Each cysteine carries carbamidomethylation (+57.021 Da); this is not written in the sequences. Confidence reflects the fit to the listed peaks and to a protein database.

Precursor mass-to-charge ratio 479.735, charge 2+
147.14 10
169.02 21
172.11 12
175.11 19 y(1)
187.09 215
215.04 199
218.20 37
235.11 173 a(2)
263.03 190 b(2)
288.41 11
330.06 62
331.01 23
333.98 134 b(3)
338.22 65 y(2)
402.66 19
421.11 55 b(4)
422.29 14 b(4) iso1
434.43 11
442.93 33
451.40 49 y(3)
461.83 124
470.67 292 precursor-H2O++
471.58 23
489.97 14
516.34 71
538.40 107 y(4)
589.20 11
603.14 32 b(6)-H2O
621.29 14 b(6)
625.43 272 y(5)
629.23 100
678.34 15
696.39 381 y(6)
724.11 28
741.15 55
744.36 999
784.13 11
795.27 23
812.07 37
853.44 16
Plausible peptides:
1. DFASSIYR [99%]
Modifications: none
Calculated mass: 957.4556 Da
Cleavages seen: 6 of 7
Measured neutral mass: 957.455 Da
Residues the ladder does not order: D1-F2

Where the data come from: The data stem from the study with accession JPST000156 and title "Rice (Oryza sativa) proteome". The sample originates from Oryza sativa. Sample details: material: undifferentiated cultured cells; extract: tryptic digest; fraction: SCX fraction 2. Protease used: trypsin. Mass spectrometer: LTQ Orbitrap. Low-resolution MS/MS; allow 0.5 m/z on fragment masses.